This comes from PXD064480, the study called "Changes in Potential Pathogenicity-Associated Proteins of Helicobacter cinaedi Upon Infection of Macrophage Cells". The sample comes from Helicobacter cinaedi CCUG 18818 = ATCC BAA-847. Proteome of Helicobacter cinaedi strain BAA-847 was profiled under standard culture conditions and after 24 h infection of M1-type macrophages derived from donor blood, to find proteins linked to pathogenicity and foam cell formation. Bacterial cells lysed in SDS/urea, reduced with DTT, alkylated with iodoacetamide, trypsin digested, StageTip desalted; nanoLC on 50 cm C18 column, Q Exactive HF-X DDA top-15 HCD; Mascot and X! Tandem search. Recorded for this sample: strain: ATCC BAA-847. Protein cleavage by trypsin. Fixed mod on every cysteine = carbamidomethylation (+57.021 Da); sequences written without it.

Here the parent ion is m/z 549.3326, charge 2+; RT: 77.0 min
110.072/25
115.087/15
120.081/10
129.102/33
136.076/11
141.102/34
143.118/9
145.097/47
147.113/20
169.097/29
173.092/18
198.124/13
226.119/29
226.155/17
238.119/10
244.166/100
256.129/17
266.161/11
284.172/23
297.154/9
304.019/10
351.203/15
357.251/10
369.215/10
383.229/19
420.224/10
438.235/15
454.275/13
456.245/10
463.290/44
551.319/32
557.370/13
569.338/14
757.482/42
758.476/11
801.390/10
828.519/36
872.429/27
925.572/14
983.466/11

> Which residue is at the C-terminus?
K, that is, lysine.

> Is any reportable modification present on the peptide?
Nope.

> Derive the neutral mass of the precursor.
1096.651 Da = 2 × (m/z − 1.00728).

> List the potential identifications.
1. TAPASISIIPK: 99%

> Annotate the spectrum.
y1 (147.113) | y2 (244.166) | y3 (357.251) | y5 (557.370) | y7 (757.482) | y8 (828.519) | y9 (925.572) | y9(2+) (463.290) | b2 (173.092) | y1-H2O (129.102) | y2-H2O (226.155) | a2 (145.097) | int. AP-CO (141.102) | int. AP (169.097) | int. PAS-H2O (238.119) | int. PAS (256.129) | int. PASI (369.215) | int. PASIS (456.245)

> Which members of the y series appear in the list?
y1, y2, y3, y5, y7, y8 and y9.